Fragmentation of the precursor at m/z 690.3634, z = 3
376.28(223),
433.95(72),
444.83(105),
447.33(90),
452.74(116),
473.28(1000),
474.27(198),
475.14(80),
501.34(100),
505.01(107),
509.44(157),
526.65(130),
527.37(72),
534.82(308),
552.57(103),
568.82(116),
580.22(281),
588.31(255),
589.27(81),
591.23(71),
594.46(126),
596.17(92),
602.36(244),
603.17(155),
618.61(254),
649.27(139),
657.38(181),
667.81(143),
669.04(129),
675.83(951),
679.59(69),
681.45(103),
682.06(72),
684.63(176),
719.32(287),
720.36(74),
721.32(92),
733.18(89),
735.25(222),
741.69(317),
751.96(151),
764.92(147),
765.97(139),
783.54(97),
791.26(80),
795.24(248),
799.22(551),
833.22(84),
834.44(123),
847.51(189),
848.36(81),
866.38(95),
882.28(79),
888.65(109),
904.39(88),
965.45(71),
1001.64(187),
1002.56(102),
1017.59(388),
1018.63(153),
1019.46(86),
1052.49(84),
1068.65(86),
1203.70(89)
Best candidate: [TMT6plex]-M[Oxidation]NTLQAIWM[Oxidation]MDPK[TMT6plex] - moderate, 65%; [TMT6plex]-M[Oxidation]NTLQAIWMM[Oxidation]DPK[TMT6plex] - very low, 25%
The fragments leave the site open.
Source protein: Heat shock protein 75 kDa, mitochondrial (TRAP1, Q12931); Observed mass: 2068.068 Da
Interpreted peaks for the first candidate: 473.28 -> y2; 675.83 -> b9 2+; 799.22 -> b11 2+; 1017.59 -> b7; 741.69 -> b10 2+; 719.32 -> y4; 588.31 -> y3; 602.36 -> b8 2+; 376.28 -> y1; 474.27 -> y2 13C; 684.63 -> precursor-H2O 3+; 509.44 -> b7 2+; 1018.63 -> b7 13C; 526.65 -> y6 2+; 452.74 -> b6 2+; 866.38 -> y5; 1203.70 -> b8; 904.39 -> b6; 1052.49 -> y6; 589.27 -> y3 13C; 720.36 -> y4 13C; 433.95 -> y5 2+

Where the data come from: Sampled organism(s): Homo sapiens. The sample: material: cell line lysate. The proteins were cleaved with trypsin. Instrument: Orbitrap Fusion (fragmentation by CID). The fragment scans are low resolution (about ±0.5 m/z).